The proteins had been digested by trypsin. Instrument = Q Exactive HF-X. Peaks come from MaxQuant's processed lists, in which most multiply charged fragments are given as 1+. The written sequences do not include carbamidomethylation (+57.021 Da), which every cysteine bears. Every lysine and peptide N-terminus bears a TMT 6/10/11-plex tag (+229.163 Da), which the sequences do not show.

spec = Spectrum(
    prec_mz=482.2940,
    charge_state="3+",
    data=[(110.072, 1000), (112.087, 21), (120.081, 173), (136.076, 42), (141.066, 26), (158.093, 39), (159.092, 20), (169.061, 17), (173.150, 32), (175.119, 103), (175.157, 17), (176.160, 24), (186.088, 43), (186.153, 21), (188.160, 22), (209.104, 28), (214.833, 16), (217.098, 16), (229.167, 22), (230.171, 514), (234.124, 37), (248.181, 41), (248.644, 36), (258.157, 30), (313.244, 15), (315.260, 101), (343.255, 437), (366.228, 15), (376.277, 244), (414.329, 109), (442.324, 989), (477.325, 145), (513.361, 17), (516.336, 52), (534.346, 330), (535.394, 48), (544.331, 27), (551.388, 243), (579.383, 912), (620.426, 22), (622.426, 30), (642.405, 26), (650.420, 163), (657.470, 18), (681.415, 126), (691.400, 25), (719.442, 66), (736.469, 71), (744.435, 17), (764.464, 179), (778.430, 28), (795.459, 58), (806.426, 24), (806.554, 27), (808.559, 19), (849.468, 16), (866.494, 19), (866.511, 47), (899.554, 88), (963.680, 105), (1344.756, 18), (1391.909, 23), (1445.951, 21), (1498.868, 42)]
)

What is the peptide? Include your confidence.
LVHANFGTK
Estimated confidence: 99%

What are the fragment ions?
- imm. H, 110.072
- b2, 442.324
- b3, 579.383
- tag ion, 230.171
- b1, 343.255
- y3, 534.346
- y1, 376.277
- a3, 551.388
- b5, 764.464
- imm. F, 120.081
- b4, 650.420
- y2, 477.325
- y4, 681.415
- a2, 414.329
- a1, 315.260
- a5, 736.469
- y5, 795.459
- y3-18, 516.336
- internal AN, 186.088
- internal AN-28, 158.093
- a4, 622.426
- internal HA, 209.104
- y5-17, 778.430
- y6, 866.494
- y6-17, 849.468

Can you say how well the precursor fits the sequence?
Compared with the calculated m/z (482.2941), the error amounts to -0.1 ppm.

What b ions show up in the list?
b1, b2, b3, b4 and b5.

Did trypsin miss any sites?
Count: 0.